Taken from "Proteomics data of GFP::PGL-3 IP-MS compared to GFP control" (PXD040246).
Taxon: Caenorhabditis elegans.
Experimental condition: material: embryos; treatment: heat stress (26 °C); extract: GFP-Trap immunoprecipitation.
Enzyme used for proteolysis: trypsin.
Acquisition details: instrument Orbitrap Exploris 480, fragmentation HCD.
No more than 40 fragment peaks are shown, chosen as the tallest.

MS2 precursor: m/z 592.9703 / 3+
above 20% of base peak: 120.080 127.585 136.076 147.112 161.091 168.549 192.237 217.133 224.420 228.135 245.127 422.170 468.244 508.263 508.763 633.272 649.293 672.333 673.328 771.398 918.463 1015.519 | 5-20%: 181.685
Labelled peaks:
mz,ion
1015.519,y9
120.080,imm(F)
672.333,y6
771.398,y7
217.133,internal PF-28
649.293,b6
245.127,internal PF
918.463,y8
508.763,y9^2 M+1
508.263,y9^2
136.076,imm(Y)
147.112,y1
468.244,y4
228.135,b2
Interpretation: LNSGYNIPFVGFGTYK - 99%
Mods: none
Molecular formula: C85H121N19O23
Calculated monoisotopic mass: 1775.8883 Da
Mass error: +0.4 ppm
Cleavages seen: 8 of 15